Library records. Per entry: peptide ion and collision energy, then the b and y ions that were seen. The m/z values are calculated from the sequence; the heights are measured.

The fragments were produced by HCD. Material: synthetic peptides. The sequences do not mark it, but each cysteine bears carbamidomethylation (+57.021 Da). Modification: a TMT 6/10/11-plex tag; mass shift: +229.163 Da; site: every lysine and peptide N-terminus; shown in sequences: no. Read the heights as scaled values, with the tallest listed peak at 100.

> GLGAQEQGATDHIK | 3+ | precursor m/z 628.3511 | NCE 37
productMz 1257.627, relInt 15, assignment b11
productMz 1227.653, relInt 2, assignment y9
productMz 1142.600, relInt 3, assignment b10
productMz 1098.610, relInt 3, assignment y8
productMz 1041.553, relInt 8, assignment b9
productMz 970.516, relInt 23, assignment b8
productMz 913.494, relInt 15, assignment b7
productMz 842.493, relInt 18, assignment y5
productMz 785.435, relInt 39, assignment b6
productMz 754.389, relInt 2, assignment b13^2
productMz 741.446, relInt 18, assignment y4
productMz 697.847, relInt 8, assignment b12^2
productMz 656.393, relInt 57, assignment b5
productMz 626.419, relInt 44, assignment y3
productMz 614.330, relInt 3, assignment y9^2
productMz 549.809, relInt 3, assignment y8^2
productMz 528.334, relInt 57, assignment b4
productMz 489.360, relInt 74, assignment y2
productMz 457.297, relInt 24, assignment b3
productMz 421.750, relInt 9, assignment y5^2
productMz 400.276, relInt 13, assignment b2
productMz 376.276, relInt 100, assignment y1
productMz 371.226, relInt 9, assignment y4^2
productMz 313.713, relInt 33, assignment y3^2
productMz 287.192, relInt 8, assignment b1

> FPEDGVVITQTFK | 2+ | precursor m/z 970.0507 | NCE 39
productMz 1562.863, relInt 16, assignment y12
productMz 1416.757, relInt 2, assignment b11
productMz 1336.767, relInt 3, assignment y10
productMz 1315.710, relInt 4, assignment b10
productMz 1221.740, relInt 22, assignment y9
productMz 1187.651, relInt 4, assignment b9
productMz 1164.719, relInt 3, assignment y8
productMz 1086.603, relInt 12, assignment b8
productMz 1065.651, relInt 17, assignment y7
productMz 973.519, relInt 23, assignment b7
productMz 966.582, relInt 25, assignment y6
productMz 874.451, relInt 26, assignment b6
productMz 853.498, relInt 43, assignment y5
productMz 781.935, relInt 1, assignment y12^2
productMz 775.382, relInt 17, assignment b5
productMz 752.450, relInt 17, assignment y4
productMz 718.361, relInt 57, assignment b4
productMz 624.392, relInt 28, assignment y3
productMz 603.334, relInt 11, assignment b3
productMz 523.344, relInt 30, assignment y2
productMz 474.291, relInt 4, assignment b2
productMz 377.239, relInt 100, assignment b1
productMz 376.276, relInt 44, assignment y1

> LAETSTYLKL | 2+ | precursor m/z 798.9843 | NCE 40
productMz 1254.714, relInt 11, assignment y9
productMz 1108.609, relInt 14, assignment b8
productMz 1054.635, relInt 13, assignment y7
productMz 995.525, relInt 26, assignment b7
productMz 832.461, relInt 25, assignment b6
productMz 765.507, relInt 21, assignment y4
productMz 731.414, relInt 21, assignment b5
productMz 644.382, relInt 26, assignment b4
productMz 602.444, relInt 37, assignment y3
productMz 543.334, relInt 51, assignment b3
productMz 489.360, relInt 60, assignment y2
productMz 414.291, relInt 45, assignment b2
productMz 343.254, relInt 100, assignment b1

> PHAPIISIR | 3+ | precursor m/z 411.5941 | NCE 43
productMz 769.493, relInt 1, assignment y7
productMz 698.456, relInt 22, assignment y6
productMz 632.372, relInt 1, assignment b4
productMz 601.403, relInt 37, assignment y5
productMz 535.319, relInt 31, assignment b3
productMz 488.319, relInt 74, assignment y4
productMz 464.282, relInt 100, assignment b2
productMz 375.235, relInt 34, assignment y3
productMz 349.732, relInt 1, assignment y6^2
productMz 327.223, relInt 12, assignment b1
productMz 316.690, relInt 3, assignment b4^2
productMz 288.203, relInt 10, assignment y2
productMz 268.163, relInt 10, assignment b3^2
productMz 232.645, relInt 71, assignment b2^2
productMz 175.119, relInt 64, assignment y1

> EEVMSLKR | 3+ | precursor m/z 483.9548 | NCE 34
productMz 918.480, relInt 4, assignment b6
productMz 863.533, relInt 2, assignment y5
productMz 805.396, relInt 15, assignment b5
productMz 732.493, relInt 3, assignment y4
productMz 718.364, relInt 18, assignment b4
productMz 638.373, relInt 94, assignment b7^2
productMz 587.324, relInt 68, assignment b3
productMz 546.326, relInt 36, assignment y7^2
productMz 488.255, relInt 69, assignment b2
productMz 481.805, relInt 94, assignment y6^2
productMz 432.270, relInt 9, assignment y5^2
productMz 366.750, relInt 8, assignment y4^2
productMz 359.213, relInt 19, assignment b1
productMz 323.234, relInt 8, assignment y3^2
productMz 266.692, relInt 6, assignment y2^2
productMz 175.119, relInt 100, assignment y1

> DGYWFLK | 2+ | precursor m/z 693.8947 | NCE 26
productMz 1042.592, relInt 82, assignment y6
productMz 1011.514, relInt 62, assignment b6
productMz 985.571, relInt 21, assignment y5
productMz 898.430, relInt 57, assignment b5
productMz 822.508, relInt 89, assignment y4
productMz 751.361, relInt 76, assignment b4
productMz 636.428, relInt 87, assignment y3
productMz 565.282, relInt 86, assignment b3
productMz 489.360, relInt 63, assignment y2
productMz 402.219, relInt 25, assignment b2
productMz 376.276, relInt 100, assignment y1
productMz 345.197, relInt 99, assignment b1

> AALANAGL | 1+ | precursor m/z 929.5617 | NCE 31
productMz 798.467, relInt 36, assignment b7
productMz 741.446, relInt 100, assignment b6
productMz 670.409, relInt 73, assignment b5
productMz 629.362, relInt 5, assignment y7
productMz 558.325, relInt 3, assignment y6
productMz 556.366, relInt 81, assignment b4
productMz 485.328, relInt 69, assignment b3
productMz 445.241, relInt 2, assignment y5
productMz 374.203, relInt 1, assignment y4
productMz 372.244, relInt 41, assignment b2
productMz 301.207, relInt 22, assignment b1
productMz 260.160, relInt 1, assignment y3

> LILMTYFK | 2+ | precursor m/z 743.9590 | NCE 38
productMz 1144.664, relInt 13, assignment y7
productMz 1111.642, relInt 4, assignment b7
productMz 1031.580, relInt 20, assignment y6
productMz 964.574, relInt 6, assignment b6
productMz 918.496, relInt 20, assignment y5
productMz 801.511, relInt 15, assignment b5
productMz 787.455, relInt 25, assignment y4
productMz 700.463, relInt 23, assignment b4
productMz 686.407, relInt 20, assignment y3
productMz 569.422, relInt 46, assignment b3
productMz 523.344, relInt 31, assignment y2
productMz 456.338, relInt 71, assignment b2
productMz 376.276, relInt 37, assignment y1
productMz 343.254, relInt 100, assignment b1

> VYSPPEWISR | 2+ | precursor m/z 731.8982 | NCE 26
productMz 1288.677, relInt 18, assignment b9
productMz 1201.646, relInt 15, assignment b8
productMz 1134.558, relInt 100, assignment y9
productMz 1088.561, relInt 27, assignment b7
productMz 971.495, relInt 38, assignment y8
productMz 902.482, relInt 66, assignment b6
productMz 884.462, relInt 62, assignment y7
productMz 579.334, relInt 63, assignment b3
productMz 561.314, relInt 54, assignment y4
productMz 492.302, relInt 39, assignment b2
productMz 329.239, relInt 80, assignment b1
productMz 262.151, relInt 5, assignment y2
productMz 175.119, relInt 34, assignment y1

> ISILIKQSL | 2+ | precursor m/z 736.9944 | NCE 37
productMz 1130.735, relInt 73, assignment y8
productMz 1043.703, relInt 20, assignment y7
productMz 930.619, relInt 45, assignment y6
productMz 817.534, relInt 51, assignment y5
productMz 769.539, relInt 55, assignment b5
productMz 704.450, relInt 74, assignment y4
productMz 671.447, relInt 42, assignment b8^2
productMz 656.454, relInt 91, assignment b4
productMz 627.931, relInt 64, assignment b7^2
productMz 565.871, relInt 3, assignment y8^2
productMz 563.902, relInt 73, assignment b6^2
productMz 543.370, relInt 63, assignment b3
productMz 430.286, relInt 66, assignment b2
productMz 343.254, relInt 100, assignment b1
productMz 132.102, relInt 2, assignment y1

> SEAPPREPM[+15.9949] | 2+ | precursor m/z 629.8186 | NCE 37
productMz 996.531, relInt 4, assignment b7
productMz 942.435, relInt 4, assignment y8
productMz 813.392, relInt 15, assignment y7
productMz 742.355, relInt 18, assignment y6
productMz 711.387, relInt 2, assignment b5
productMz 645.302, relInt 3, assignment y5
productMz 614.335, relInt 19, assignment b4
productMz 547.296, relInt 14, assignment b8^2
productMz 517.282, relInt 100, assignment b3
productMz 498.769, relInt 51, assignment b7^2
productMz 446.245, relInt 63, assignment b2
productMz 434.248, relInt 52, assignment b6^2
productMz 317.202, relInt 15, assignment b1
productMz 263.106, relInt 37, assignment y2
productMz 166.053, relInt 11, assignment y1

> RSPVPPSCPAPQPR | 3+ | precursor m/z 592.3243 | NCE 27
productMz 1106.541, relInt 7, assignment y10
productMz 1009.488, relInt 13, assignment y9
productMz 912.436, relInt 6, assignment y8
productMz 825.404, relInt 8, assignment y7
productMz 752.401, relInt 23, assignment b12^2
productMz 669.424, relInt 36, assignment b4
productMz 665.373, relInt 47, assignment y6
productMz 639.845, relInt 25, assignment b10^2
productMz 568.320, relInt 10, assignment y5
productMz 555.800, relInt 58, assignment b8^2
productMz 553.774, relInt 100, assignment y10^2
productMz 505.248, relInt 6, assignment y9^2
productMz 497.283, relInt 14, assignment y4
productMz 475.785, relInt 9, assignment b7^2
productMz 432.269, relInt 8, assignment b6^2
productMz 413.205, relInt 6, assignment y7^2
productMz 383.742, relInt 32, assignment b5^2
productMz 335.216, relInt 22, assignment b4^2
productMz 333.190, relInt 11, assignment y6^2
productMz 272.172, relInt 8, assignment y2
productMz 237.155, relInt 4, assignment b2^2
productMz 175.119, relInt 9, assignment y1

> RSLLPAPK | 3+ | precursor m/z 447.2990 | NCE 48
productMz 796.524, relInt 2, assignment b5
productMz 699.471, relInt 9, assignment b4
productMz 641.418, relInt 6, assignment y4
productMz 586.387, relInt 19, assignment b3
productMz 544.366, relInt 13, assignment y3
productMz 473.328, relInt 100, assignment y2
productMz 434.284, relInt 2, assignment b6^2
productMz 398.766, relInt 10, assignment b5^2
productMz 386.271, relInt 14, assignment b1
productMz 376.276, relInt 75, assignment y1
productMz 350.239, relInt 8, assignment b4^2
productMz 293.697, relInt 19, assignment b3^2
productMz 237.155, relInt 50, assignment b2^2
productMz 193.639, relInt 34, assignment b1^2